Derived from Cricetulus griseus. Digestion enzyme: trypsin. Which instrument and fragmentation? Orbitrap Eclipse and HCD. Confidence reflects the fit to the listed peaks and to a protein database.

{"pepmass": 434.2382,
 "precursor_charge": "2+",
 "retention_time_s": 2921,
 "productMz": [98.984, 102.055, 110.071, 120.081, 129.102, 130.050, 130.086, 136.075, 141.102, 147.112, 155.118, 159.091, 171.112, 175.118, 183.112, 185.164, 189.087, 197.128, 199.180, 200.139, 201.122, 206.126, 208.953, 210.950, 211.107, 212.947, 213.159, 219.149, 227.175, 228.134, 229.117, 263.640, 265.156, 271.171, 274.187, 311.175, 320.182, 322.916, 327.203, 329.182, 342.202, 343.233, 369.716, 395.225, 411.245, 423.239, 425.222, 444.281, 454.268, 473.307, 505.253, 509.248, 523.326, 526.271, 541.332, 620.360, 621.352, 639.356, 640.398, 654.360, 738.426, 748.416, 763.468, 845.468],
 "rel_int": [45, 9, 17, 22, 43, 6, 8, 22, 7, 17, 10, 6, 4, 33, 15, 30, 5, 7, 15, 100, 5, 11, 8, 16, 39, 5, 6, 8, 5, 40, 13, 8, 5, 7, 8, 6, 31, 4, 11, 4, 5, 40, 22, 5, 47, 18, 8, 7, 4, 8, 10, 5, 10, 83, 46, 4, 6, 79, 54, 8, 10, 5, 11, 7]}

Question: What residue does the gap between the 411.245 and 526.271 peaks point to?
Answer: Difference 115.026, in line with aspartate (D) (residue mass 115.027).

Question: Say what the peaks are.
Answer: y4 526.271; y5 639.356; y3 411.245; b2-H2O 211.107; y1 175.118; y5^2 320.182; y6^2 369.716; imm(H) 110.071; b2 229.117; y6 738.426; a1 102.055; y4^2 263.640; y2 274.187; b1 130.050; y5-H2O^2 311.175; a2 201.122; b3 342.202; y4-NH3 509.248

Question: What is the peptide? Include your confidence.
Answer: [Acetyl]-SVIDHVR [secure]
Looks chimeric with: NIVPTPVK (2+, m/z 434.27): y1 147.112; b2 228.134; b3 327.203; y3 343.233; y4 444.281; y5 541.332; y6 640.398